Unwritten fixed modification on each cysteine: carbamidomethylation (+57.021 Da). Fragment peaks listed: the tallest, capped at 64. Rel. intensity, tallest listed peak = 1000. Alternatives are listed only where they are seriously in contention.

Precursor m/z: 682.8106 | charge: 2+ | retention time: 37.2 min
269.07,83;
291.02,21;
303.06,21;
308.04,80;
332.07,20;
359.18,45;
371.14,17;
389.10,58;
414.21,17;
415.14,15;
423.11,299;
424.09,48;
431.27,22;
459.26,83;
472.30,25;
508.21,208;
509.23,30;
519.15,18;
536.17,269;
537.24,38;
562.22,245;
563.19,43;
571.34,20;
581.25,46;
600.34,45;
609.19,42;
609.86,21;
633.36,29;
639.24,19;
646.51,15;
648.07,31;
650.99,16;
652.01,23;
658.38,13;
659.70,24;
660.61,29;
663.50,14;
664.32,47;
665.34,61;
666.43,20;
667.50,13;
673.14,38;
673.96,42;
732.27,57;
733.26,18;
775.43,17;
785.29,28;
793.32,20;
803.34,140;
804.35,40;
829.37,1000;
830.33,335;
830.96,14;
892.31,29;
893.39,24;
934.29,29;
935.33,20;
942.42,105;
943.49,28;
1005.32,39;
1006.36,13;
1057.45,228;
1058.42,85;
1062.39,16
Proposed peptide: FCDLPGIMQHF
Match confidence: 0.99
Chemical formula: C62H89N15O16S2; Theoretical neutral mass: 1363.6053 Da; Matched intensity: 76%; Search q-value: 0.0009; Protein match: Glutamine synthetase (glnA1, P9WN39); Location: 25-35; Residues the ladder does not order: G6-I7, H10-F11
Interpreted peaks:
m/z 303.06: y2
m/z 308.04: b2
m/z 423.11: b3
m/z 424.09: b3 isotope
m/z 431.27: y3
m/z 508.21: a4
m/z 536.17: b4
m/z 537.24: b4 isotope
m/z 562.22: y4
m/z 563.19: y4 isotope
m/z 609.19: y10^2+
m/z 633.36: b5
m/z 732.27: y6
m/z 733.26: y6 isotope
m/z 785.29: b7-H2O
m/z 803.34: b7
m/z 804.35: b7 isotope
m/z 829.37: y7
m/z 830.33: y7 isotope
m/z 934.29: b8
m/z 935.33: b8 isotope
m/z 942.42: y8
m/z 943.49: y8 isotope
m/z 1057.45: y9
m/z 1058.42: y9 isotope
m/z 1062.39: b9

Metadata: Origin (species): Mycobacterium tuberculosis variant bovis BCG. Sample conditions: strain: BCG; material: membrane vesicles; extract: SDS-PAGE in-gel tryptic digest. Proteins were proteolysed with trypsin. Instrument for these spectra: LTQ Orbitrap Velos Pro. Fragment m/z values are accurate only to about 0.5.